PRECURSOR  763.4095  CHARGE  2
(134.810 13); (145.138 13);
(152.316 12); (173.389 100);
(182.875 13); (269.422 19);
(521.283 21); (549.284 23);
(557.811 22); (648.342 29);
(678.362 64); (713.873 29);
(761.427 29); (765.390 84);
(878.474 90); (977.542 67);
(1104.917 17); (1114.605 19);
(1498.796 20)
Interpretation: VAGPSHVLPTYGTAR (fairly high)
Modified residues: none
Molecular formula: C68H108N20O20
Monoisotopic mass: 1524.8049 Da
Error: -0.3 ppm
Matched intensity: 70%
Bonds covered: 6 of 14
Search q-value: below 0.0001
From protein: Histidinol dehydrogenase (hisD, A0A0D8FRQ7)
Residues: 372-386
Neutral mass: 1524.804 Da
Ions assigned: y8 at 878.47; y7 at 765.39; y9 at 977.54; y13++ at 678.36; b7 at 648.34; b8 at 761.43; y14++ at 713.87; b6 at 549.28; y10++ at 557.81; a6 at 521.28; y10 at 1114.61

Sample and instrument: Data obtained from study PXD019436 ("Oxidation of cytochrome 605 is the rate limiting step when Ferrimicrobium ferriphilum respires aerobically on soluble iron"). Source species: Ferrimicrobium acidiphilum DSM 19497. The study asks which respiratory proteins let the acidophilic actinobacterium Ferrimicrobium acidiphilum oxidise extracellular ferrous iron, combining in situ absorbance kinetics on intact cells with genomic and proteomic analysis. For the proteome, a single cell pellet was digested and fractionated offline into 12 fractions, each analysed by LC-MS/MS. Conditions of this sample: run type: fraction series; strain: DSM 19497; material: cells; fraction: basic reverse phase fraction 10. Protein digestion was performed with trypsin. The instrument in this experiment was Orbitrap Fusion; ions were fragmented by HCD.